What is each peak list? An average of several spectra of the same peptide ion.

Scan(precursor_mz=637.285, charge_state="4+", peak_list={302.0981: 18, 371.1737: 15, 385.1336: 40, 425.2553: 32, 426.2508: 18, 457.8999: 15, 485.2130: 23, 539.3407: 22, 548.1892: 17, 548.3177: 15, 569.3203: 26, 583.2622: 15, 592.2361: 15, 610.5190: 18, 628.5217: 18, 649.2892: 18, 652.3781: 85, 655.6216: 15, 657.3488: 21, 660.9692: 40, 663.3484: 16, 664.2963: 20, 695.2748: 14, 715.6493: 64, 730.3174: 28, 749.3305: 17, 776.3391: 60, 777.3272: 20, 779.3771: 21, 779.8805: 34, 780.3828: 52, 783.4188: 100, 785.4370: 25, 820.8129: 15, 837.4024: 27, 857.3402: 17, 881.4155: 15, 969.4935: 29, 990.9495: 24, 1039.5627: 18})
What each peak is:
* 302.0981 = b3
* 385.1336 = b4-18
* 425.2553 = y3
* 548.1892 = b5-18
* 652.3781 = y5
* 660.9692 = y16^3
* 664.2963 = y10-18^2
* 730.3174 = y11^2
* 783.4188 = y6
* 969.4935 = y7
* 990.9495 = y16^2
Rank 1: N(+0.98)GETYN(+0.98)GHLVNC(+57.02)DTWMNIHLR
Probability: 90%
Modifications: deamidation on N1, deamidation on N6 and carbamidomethylation on C12 | Theoretical neutral mass: 2545.1114 Da | Matched intensity: 39%

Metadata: Taxon: Zea mays. Which fragmentation method? CID.